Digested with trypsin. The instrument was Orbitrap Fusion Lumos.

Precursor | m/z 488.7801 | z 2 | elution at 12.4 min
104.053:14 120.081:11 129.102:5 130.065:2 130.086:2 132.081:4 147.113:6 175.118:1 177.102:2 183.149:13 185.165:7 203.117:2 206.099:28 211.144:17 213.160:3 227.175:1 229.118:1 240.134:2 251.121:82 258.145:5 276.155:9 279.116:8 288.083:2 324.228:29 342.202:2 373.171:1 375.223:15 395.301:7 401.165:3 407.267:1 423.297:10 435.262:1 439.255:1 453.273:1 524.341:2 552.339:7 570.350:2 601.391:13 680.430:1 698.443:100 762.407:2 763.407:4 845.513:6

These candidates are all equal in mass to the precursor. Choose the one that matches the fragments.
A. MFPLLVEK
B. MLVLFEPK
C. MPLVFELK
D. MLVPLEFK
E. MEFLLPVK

A

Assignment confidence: 99%
What each peak is: 104.05 [immonium M]; 120.08 [immonium F]; 129.10 [y1-H2O]; 130.09 [y1-NH3]; 147.11 [y1]; 183.15 [int PL-CO]; 185.17 [int LV-CO]; 211.14 [int PL]; 213.16 [int LV]; 227.18 [int LL]; 229.12 [int VE]; 251.12 [a2]; 258.15 [y2-H2O]; 276.16 [y2]; 279.12 [b2]; 324.23 [int PLL]; 342.20 [int LVE]; 375.22 [y3]; 423.30 [int PLLV]; 552.34 [int PLLVE]; 601.39 [y5]; 680.43 [y6-H2O]; 698.44 [y6]; 845.51 [y7]